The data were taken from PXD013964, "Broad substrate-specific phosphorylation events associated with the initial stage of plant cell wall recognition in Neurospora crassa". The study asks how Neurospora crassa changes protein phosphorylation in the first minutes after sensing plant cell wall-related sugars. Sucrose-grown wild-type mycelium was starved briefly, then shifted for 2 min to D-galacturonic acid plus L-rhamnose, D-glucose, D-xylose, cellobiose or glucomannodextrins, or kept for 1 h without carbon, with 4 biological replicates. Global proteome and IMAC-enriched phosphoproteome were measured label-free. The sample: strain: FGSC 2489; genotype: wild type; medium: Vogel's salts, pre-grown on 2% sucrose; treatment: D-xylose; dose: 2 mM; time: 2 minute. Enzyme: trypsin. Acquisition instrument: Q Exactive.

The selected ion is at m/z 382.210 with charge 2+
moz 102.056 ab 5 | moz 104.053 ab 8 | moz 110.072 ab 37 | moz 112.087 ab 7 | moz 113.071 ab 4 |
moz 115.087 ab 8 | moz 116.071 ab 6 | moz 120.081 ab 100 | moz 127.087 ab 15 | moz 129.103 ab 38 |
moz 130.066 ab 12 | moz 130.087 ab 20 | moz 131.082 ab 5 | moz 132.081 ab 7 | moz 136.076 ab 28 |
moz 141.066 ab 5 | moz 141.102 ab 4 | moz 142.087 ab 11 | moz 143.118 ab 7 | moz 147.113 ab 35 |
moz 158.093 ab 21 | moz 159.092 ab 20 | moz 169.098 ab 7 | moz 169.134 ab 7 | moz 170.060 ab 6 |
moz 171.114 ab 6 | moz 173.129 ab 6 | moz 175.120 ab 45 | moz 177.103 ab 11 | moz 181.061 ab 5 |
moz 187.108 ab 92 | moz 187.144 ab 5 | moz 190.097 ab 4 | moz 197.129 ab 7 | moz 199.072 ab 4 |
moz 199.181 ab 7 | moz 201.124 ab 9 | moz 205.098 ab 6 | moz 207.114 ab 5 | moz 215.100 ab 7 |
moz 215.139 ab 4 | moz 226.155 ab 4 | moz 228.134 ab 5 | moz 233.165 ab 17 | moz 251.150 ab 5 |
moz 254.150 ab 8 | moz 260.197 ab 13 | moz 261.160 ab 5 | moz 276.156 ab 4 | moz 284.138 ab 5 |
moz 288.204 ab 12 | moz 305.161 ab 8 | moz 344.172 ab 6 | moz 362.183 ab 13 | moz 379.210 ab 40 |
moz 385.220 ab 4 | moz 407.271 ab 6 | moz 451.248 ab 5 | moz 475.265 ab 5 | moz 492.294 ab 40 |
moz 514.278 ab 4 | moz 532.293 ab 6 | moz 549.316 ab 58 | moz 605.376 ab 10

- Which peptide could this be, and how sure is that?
  DVGLGFR (prob. 98%)

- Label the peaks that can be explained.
  - imm R-17, 112.09
- imm F, 120.08
- int(GL-28), 143.12
- y1-17, 158.09
- int(GL), 171.11
- y1, 175.12
- int(GF-28), 177.10
- a2, 187.11
- int(GF), 205.10
- int(GLG), 228.13
- y2-17, 305.16
- y3-17, 362.18
- y3, 379.21
- y4-17, 475.27
- y4, 492.29
- y5-17, 532.29
- y5, 549.32

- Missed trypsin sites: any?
  No.

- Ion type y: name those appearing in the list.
  y1, y3, y4 and y5.

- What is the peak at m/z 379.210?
  The peak at m/z 379.210 is y3: the last 3 residues (GFR), charge 1+.

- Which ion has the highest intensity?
  The peak at m/z 120.081 belongs to imm F, i.e. the immonium ion of phenylalanine.